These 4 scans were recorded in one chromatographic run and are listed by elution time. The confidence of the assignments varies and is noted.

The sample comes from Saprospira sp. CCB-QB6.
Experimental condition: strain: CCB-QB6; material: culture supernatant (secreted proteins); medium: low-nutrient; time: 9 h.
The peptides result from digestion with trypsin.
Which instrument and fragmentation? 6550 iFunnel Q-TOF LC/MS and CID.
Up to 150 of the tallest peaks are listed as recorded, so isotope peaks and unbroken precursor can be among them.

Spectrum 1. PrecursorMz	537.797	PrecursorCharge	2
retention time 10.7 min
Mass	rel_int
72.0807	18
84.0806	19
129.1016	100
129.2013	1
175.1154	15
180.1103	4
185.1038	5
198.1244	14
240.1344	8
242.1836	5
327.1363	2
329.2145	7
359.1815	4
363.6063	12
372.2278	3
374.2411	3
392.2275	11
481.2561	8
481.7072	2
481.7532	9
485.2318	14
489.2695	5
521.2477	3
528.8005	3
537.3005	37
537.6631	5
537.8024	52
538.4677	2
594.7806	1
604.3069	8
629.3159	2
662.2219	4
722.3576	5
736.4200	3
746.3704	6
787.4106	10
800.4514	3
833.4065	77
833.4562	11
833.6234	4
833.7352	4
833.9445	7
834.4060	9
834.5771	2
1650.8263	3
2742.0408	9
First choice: LKSAAS[+27.9949]LNSR
Chance of being right: 85%
Lower-ranked matches: none close
Modified residues: formylation on S6
Calculated monoisotopic mass: 1073.5829 Da
Observed mass: 1073.579 Da
Residues the ladder does not order: L7-S9
Assigned peaks: 833.4065 (y8); 84.0806 (immonium K-17); 175.1154 (y1); 481.7532 (y9^2+ M+1); 604.3069 (y5); 481.2561 (y9^2+); 329.2145 (b3); 746.3704 (y7); 242.1836 (b2); 489.2695 (y4); 528.8005 (p-18^2+)

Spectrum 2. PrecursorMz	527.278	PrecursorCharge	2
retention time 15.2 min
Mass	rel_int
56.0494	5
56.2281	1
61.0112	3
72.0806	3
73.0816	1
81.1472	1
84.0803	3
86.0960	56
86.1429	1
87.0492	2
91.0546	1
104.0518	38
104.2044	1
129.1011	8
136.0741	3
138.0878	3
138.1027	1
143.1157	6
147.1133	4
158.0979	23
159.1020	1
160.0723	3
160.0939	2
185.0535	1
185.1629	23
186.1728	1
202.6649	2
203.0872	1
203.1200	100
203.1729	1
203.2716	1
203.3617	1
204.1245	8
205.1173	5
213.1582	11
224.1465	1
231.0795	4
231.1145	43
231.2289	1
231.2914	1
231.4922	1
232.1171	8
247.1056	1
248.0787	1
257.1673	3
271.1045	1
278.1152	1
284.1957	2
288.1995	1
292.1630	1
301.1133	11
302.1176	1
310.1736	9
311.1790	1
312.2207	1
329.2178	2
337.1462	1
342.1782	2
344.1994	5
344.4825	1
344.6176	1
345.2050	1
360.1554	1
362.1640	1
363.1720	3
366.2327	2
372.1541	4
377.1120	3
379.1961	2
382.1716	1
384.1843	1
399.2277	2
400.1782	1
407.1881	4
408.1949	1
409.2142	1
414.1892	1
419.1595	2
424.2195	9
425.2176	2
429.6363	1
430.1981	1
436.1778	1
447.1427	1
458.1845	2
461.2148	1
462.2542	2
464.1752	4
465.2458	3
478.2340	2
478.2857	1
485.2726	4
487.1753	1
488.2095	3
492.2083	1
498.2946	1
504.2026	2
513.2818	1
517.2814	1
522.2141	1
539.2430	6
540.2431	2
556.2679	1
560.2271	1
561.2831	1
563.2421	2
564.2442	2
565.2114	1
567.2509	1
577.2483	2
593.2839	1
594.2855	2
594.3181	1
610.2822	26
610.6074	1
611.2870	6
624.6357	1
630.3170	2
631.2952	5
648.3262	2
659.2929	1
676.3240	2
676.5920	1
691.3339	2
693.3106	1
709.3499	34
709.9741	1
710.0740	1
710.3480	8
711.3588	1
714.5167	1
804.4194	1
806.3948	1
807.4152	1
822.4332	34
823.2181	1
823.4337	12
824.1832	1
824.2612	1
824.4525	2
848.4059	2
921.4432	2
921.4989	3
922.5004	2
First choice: MVIVADNYK selected as M+1
Chance of being right: 99%
Lower-ranked matches: none close
Modified residues: none
Calculated monoisotopic mass: 1051.5372 Da
Observed mass: 1052.541 Da (M+1 peak)
Residues the ladder does not order: none
Assigned peaks: 203.1200 (a2); 86.0960 (immonium L/I); 231.1145 (b2); 104.0518 (immonium M); 822.4332 (y7); 709.3499 (y6); 610.2822 (y5); 185.1629 (int. VI-28); 823.4337 (y7 M+1); 301.1133 (int. ADN); 213.1582 (int. VI); 424.2195 (y3); 310.1736 (y2); 710.3480 (y6 M+1); 129.1011 (y1-18); 539.2430 (y4); 611.2870 (y5 M+1); 344.1994 (b3); 407.1881 (y3-17); 147.1133 (y1); 464.1752 (int. ADNY); 136.0741 (immonium Y); 921.4989 (y8); 84.0803 (immonium K-17); 72.0806 (immonium V); 540.2431 (y4 M+1); 922.5004 (y8 M+1); 284.1957 (int. IVA); 691.3339 (y6-18); 522.2141 (y4-17); 804.4194 (y7-18); 292.1630 (y2-18); 302.1176 (int. ADN M+1); 311.1790 (y2 M+1); 278.1152 (int. NY); 345.2050 (b3 M+1); 408.1949 (y3-17 M+1)

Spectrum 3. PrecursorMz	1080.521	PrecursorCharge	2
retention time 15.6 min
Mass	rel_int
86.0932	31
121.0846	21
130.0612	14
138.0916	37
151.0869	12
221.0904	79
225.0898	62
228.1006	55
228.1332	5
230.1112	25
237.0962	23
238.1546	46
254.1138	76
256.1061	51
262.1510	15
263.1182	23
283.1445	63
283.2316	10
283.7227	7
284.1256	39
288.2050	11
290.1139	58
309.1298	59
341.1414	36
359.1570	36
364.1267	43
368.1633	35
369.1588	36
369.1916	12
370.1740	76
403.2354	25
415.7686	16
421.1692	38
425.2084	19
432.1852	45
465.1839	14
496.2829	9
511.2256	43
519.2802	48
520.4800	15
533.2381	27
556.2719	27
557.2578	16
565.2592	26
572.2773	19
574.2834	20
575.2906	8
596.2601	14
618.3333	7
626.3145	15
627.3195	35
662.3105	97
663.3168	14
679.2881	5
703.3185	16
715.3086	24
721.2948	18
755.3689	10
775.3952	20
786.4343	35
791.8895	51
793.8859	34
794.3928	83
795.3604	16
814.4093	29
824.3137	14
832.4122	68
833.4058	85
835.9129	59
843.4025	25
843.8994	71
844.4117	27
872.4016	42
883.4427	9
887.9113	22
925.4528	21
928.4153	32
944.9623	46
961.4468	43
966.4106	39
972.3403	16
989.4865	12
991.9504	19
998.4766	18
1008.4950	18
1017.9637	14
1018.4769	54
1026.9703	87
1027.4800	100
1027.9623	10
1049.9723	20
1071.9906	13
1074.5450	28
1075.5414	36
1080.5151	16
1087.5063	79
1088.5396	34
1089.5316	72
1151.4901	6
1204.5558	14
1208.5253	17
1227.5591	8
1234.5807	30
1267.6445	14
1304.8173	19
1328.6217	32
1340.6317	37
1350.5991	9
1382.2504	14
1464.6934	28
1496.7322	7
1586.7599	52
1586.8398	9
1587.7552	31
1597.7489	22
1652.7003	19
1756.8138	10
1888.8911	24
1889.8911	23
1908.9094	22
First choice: ASLNSTPGQTQ[+0.9840]IEGIPSSESR
Chance of being right: 50%
Lower-ranked matches: ASLNSTPGQ[+0.9840]TQIEGIPSSESR (prob. 45%)
These differ only in where the modification sits.
Observed mass: 2159.027 Da
Assigned peaks (top candidate): 662.3105 (y6); 832.4122 (y8); 1586.7599 (y15); 961.4468 (y9); 359.1570 (int. QTQ[+0.9840]); 1075.5414 (y10 M+1); 793.8859 (y15^2+); 1328.6217 (b13); 1587.7552 (y15 M+1); 814.4093 (y8-18); 1074.5450 (y10); 556.2719 (b6-18); 844.4117 (y16^2+); 565.2592 (y5); 1888.8911 (y18); 1889.8911 (y18 M+1); 775.3952 (y7); 574.2834 (b6); 557.2578 (b6-17); 626.3145 (int. PGQTQ[+0.9840]I); 262.1510 (y2); 663.3168 (y6 M+1); 1756.8138 (y17-18); 575.2906 (b6 M+1)

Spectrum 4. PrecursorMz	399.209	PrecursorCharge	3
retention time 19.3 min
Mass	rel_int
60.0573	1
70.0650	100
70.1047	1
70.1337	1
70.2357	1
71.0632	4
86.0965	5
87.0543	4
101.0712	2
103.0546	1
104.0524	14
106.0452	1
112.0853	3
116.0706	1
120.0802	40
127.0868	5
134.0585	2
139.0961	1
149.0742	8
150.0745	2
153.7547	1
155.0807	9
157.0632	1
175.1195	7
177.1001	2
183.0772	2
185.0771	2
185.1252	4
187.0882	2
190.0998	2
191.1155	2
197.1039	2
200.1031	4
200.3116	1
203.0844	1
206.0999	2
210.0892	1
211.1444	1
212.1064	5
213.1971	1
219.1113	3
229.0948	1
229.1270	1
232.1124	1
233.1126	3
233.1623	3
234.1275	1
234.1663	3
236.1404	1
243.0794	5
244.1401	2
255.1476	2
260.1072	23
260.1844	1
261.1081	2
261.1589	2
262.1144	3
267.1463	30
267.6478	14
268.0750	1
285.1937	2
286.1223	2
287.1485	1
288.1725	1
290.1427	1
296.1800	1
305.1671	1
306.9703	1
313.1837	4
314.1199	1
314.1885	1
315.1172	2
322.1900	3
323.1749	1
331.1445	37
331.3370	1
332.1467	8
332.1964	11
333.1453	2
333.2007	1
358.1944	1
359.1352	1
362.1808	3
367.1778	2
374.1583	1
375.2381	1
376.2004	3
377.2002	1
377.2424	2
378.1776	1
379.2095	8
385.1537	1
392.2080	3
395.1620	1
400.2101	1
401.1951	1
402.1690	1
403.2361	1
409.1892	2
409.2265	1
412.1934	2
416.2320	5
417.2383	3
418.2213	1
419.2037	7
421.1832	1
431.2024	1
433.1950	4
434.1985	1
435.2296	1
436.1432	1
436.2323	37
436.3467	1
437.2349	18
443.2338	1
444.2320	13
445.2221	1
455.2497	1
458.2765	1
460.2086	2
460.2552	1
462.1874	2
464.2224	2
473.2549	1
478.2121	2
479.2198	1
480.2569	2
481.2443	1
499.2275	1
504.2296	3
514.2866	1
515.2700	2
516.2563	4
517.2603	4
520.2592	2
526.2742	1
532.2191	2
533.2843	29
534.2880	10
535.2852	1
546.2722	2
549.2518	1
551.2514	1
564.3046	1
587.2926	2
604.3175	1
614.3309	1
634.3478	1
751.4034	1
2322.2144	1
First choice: MQALFAPGGFR selected as M+1
Chance of being right: 99%
Lower-ranked matches: none close
Modified residues: none
Calculated monoisotopic mass: 1193.6015 Da
Observed mass: 1194.605 Da (M+1 peak)
Residues the ladder does not order: M1-Q2
Assigned peaks: 70.0650 (immonium P); 120.0802 (immonium F); 436.2323 (y4); 331.1445 (b3); 267.1463 (y5^2+); 533.2843 (y5); 260.1072 (b2); 437.2349 (y4 M+1); 104.0524 (immonium M); 267.6478 (y5^2+ M+1); 444.2320 (b4); 332.1964 (int. ALF); 534.2880 (y5 M+1); 155.0807 (int. PG); 332.1467 (b3 M+1); 379.2095 (y3); 175.1195 (y1); 419.2037 (y4-17); 416.2320 (a4); 86.0965 (immonium L/I); 243.0794 (b2-17); 127.0868 (int. PG-28); 516.2563 (y5-17); 517.2603 (y5-17 M+1); 200.1031 (int. QA); 322.1900 (y2); 376.2004 (y7^2+); 219.1113 (int. FA); 362.1808 (y3-17); 417.2383 (a4 M+1); 261.1081 (b2 M+1); 261.1589 (int. LF); 587.2926 (y6-17); 101.0712 (immonium Q); 333.2007 (int. ALF M+1); 418.2213 (y4-18); 604.3175 (y6); 232.1124 (a2); 403.2361 (int. ALFA); 314.1199 (b3-17); 460.2552 (int. QALF)